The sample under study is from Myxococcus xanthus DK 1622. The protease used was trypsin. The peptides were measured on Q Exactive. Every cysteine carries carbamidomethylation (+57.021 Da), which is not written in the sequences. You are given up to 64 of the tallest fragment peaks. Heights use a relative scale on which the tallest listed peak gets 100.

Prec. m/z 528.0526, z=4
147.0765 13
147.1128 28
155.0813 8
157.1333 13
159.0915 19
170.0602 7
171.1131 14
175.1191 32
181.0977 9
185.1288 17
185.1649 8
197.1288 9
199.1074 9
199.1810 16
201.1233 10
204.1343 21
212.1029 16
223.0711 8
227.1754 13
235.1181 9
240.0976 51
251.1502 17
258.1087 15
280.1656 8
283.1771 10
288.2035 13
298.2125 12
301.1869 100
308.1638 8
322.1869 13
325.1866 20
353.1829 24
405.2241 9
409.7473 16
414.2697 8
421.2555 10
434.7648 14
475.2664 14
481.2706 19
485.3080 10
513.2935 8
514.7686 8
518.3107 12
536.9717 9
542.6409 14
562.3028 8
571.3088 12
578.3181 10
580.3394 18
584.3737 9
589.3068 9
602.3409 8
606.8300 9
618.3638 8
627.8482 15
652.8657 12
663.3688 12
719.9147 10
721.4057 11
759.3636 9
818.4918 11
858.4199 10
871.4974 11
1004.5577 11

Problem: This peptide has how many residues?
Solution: Residues: 20.

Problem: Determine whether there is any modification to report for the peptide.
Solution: No, there is none to report.

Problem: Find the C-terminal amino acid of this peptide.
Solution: K, that is, lysine.

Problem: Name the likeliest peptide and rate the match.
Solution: EQILALHTSLNAPHVAIPGK
Chance of being right: 0.99
Runners-up: none in contention

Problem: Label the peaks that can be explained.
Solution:
| m/z | ion |
|---|---|
| 147.1128 | y1+ |
| 155.0813 | PG internal |
| 157.1333 | LA-CO internal |
| 171.1131 | VA internal |
| 185.1288 | LA internal |
| 199.1810 | IL-CO internal |
| 201.1233 | SL internal |
| 204.1343 | y2+ |
| 227.1754 | IL internal |
| 235.1181 | PH internal |
| 240.0976 | b2-H2O+ |
| 251.1502 | LH internal |
| 258.1087 | b2+ |
| 283.1771 | y3-H2O+ |
| 298.2125 | ILA internal |
| 301.1869 | y3+ |
| 322.1869 | ALH internal |
| 353.1829 | b3-H2O+ |
| 405.2241 | APHV internal |
| 409.7473 | y8++ |
| 414.2697 | y4+ |
| 421.2555 | HVAI internal |
| 481.2706 | y14+++ |
| 485.3080 | y5+ |
| 518.3107 | PHVAI internal |
| 542.6409 | y16+++ |
| 580.3394 | y17+++ |
| 584.3737 | y6+ |
| 602.3409 | y12++ |
| 652.8657 | y13++ |
| 721.4057 | y14++ |
| 818.4918 | y8+ |